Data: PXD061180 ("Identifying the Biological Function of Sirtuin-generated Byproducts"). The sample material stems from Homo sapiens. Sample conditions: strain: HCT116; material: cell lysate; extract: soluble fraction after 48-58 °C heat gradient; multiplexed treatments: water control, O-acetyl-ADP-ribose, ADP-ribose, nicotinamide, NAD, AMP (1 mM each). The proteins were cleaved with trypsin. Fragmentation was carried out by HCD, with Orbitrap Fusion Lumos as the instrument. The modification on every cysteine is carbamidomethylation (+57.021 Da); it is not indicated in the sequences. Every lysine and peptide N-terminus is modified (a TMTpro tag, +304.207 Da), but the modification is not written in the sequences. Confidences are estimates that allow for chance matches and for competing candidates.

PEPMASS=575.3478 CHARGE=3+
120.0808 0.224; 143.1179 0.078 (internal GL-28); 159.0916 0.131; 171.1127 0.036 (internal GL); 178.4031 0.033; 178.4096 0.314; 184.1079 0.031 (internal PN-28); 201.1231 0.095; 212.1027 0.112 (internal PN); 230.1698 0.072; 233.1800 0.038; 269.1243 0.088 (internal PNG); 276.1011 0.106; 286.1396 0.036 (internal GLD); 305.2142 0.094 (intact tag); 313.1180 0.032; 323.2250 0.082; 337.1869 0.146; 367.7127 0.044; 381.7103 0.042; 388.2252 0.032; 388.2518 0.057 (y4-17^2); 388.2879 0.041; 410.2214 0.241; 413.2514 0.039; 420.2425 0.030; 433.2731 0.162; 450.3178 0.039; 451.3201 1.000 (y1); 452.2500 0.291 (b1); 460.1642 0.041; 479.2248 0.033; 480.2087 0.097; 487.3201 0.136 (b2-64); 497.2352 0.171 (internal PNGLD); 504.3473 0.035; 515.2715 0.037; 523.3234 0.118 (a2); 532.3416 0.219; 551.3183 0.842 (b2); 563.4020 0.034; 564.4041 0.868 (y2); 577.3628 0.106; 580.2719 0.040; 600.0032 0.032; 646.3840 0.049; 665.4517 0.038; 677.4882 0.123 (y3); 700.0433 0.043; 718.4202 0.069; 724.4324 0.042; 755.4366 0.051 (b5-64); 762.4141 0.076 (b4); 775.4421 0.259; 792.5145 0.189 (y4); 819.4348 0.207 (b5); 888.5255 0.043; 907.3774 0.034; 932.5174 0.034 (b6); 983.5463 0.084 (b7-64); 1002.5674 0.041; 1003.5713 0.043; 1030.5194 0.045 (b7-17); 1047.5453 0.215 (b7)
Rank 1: M(ox)VPNGLDILK
Reliability: firm
PTMs: oxidation on M1 | Elemental formula: C65[13C]14H136N14[15N]4O21S | Error: +1.0 ppm | Share of listed intensity explained: 60% | Source protein: Glycogen debranching enzyme (AGL, P35573) | Measured neutral mass: 1723.022 Da | Order taken from the database: P3-N4